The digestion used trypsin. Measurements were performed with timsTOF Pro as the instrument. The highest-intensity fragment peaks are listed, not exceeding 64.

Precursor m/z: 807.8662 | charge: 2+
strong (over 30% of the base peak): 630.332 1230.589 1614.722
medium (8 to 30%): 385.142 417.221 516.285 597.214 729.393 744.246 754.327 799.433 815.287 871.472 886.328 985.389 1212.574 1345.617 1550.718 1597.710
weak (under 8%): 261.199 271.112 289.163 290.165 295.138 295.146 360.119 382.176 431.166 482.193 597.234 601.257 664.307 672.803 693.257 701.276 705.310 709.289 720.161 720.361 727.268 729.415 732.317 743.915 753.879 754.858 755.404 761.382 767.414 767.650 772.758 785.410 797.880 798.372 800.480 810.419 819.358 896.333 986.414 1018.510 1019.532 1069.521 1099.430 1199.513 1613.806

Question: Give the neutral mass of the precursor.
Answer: The calculation (m/z − 1.00728) × 2 returns 1613.718 Da.

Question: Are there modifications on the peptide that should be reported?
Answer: Yes. Reportable: cyclisation to pyroglutamate on the N-terminus and oxidation on M7.

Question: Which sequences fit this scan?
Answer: [-17.0265]-QGTDPDM[+15.9949]AAVNVQNR
Estimated confidence: 99%

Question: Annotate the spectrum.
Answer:
289.163 → y2
360.119 → int PDM[+15.9949]
385.142 → b4
417.221 → y3
482.193 → b5
516.285 → y4
597.214 → b6
630.332 → y5
664.307 → y12-H2O++
729.393 → y6
744.246 → b7
815.287 → b8
871.472 → y8
886.328 → b9
985.389 → b10
1018.510 → y9
1099.430 → b11
1212.574 → y11-H2O
1230.589 → y11
1345.617 → y12
1614.722 → precursor